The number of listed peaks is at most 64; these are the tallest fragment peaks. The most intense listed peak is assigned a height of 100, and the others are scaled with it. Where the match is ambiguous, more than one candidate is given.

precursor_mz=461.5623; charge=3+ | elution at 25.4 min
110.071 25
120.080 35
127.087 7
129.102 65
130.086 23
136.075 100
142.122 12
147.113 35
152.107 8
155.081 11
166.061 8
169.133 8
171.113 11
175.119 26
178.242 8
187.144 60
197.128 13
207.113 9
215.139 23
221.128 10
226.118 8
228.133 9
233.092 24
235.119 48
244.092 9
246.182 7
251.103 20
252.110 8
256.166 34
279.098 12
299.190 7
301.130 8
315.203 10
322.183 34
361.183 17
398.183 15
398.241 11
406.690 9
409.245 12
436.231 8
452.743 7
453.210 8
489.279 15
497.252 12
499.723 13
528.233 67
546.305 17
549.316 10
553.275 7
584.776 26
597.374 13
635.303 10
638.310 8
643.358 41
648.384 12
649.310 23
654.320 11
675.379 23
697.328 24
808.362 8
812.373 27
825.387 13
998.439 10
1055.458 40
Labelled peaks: 136.075 imm Y | 528.233 y9++ | 187.144 a2 | 1055.458 y9 | 812.373 y6 | 584.776 y10++ | 175.119 y1 | 215.139 b2 | 649.310 y5 | 361.183 y3 | 489.279 y4 | 499.723 y8++ | 197.128 b2-H2O | 635.303 y11++ | 998.439 y8 | 244.092 internal GGE | 228.133 internal LGG | 406.690 y6++
Best hit: LTLGGEYC(+57.02)KGER
Confidence in the match: near certain
Alternative assignments: n/a
Modified residues: carbamidomethylation on C8 | Monoisotopic mass: 1381.6660 Da | Precursor neutral mass: 1381.665 Da | Residues whose order the peaks leave open: G5-E6, G10-E11

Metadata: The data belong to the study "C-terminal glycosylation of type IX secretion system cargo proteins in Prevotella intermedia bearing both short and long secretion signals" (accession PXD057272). Sample source (organism): Prevotella intermedia ATCC 25611 = DSM 20706. The sample: strain: ATCC 25611; medium: brain-heart infusion and tryptic soy broth with hemin, vitamin K and cysteine; time: 24 h growth. Enzyme: trypsin. Spectra from Orbitrap Fusion Lumos.